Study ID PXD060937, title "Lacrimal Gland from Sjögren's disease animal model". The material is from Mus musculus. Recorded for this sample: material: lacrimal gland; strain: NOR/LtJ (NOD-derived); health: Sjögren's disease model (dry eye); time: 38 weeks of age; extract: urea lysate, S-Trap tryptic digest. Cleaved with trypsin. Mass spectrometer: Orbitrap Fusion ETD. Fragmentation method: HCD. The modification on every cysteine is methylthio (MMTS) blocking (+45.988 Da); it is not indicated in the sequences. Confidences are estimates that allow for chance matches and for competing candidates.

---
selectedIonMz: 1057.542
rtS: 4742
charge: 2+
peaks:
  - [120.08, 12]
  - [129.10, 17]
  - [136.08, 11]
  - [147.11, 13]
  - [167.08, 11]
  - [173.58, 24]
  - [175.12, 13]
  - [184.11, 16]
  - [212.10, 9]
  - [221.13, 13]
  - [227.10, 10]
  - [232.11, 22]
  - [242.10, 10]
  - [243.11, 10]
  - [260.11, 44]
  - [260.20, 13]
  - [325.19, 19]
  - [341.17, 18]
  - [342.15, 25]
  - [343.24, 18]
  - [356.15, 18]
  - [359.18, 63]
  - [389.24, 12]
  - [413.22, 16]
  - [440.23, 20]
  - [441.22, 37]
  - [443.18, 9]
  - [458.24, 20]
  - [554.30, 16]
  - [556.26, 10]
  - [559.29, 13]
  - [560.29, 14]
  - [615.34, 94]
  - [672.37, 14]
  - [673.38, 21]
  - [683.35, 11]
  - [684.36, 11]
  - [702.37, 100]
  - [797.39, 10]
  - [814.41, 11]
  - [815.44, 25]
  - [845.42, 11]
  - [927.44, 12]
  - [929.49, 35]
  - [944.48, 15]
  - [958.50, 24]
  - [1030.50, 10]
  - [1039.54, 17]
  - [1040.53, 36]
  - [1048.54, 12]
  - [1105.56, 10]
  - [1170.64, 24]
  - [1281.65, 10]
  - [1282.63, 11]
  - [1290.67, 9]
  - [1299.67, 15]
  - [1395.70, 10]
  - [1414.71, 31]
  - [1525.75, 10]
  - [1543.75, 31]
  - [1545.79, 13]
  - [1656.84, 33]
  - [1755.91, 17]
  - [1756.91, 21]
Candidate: QMVVLEDELQNISPEELK
How sure: very strong, 99%
Modifications: none
Elemental formula: C91H152N22O33S
Calculated monoisotopic mass: 2113.0613 Da
Share of listed intensity explained: 68%
Bond coverage: 13 of 17
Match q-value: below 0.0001
Protein: Glia maturation factor gamma (Gmfg, Q9ERL7)
Protein positions: 41-58
Species: Mus musculus
Measured neutral mass: 2113.069 Da
Order not fixed by the main ion series: Q1-M2, L9-Q10, N11-I12, P14-E15
Explained peaks: 147.11 y1+; 260.20 y2+; 389.24 y3+; 615.34 y5+; 702.37 y6+; 929.49 y8+; 1170.64 y10+; 1299.67 y11+; 1414.71 y12+; 1543.75 y13+; 1656.84 y14+; 1755.91 y15+; 260.11 b2+; 359.18 b3+; 458.24 b4+; 129.10 y1-H2O+; 684.36 y6-H2O+; 1039.54 y9-H2O+; 1040.53 y9-NH3+; 1525.75 y13-H2O+; 242.10 b2-H2O+; 341.17 b3-H2O+; 342.15 b3-NH3+; 440.23 b4-H2O+; 441.22 b4-NH3+; 554.30 b5-NH3+; 683.35 b6-NH3+; 797.39 b7-H2O+; 232.11 a2+; 1048.54 precursor-H2O++; 227.10 internal PE; 243.11 internal QN; 356.15 internal PEE; 443.18 internal SPEE; 1756.91 y15+ isotope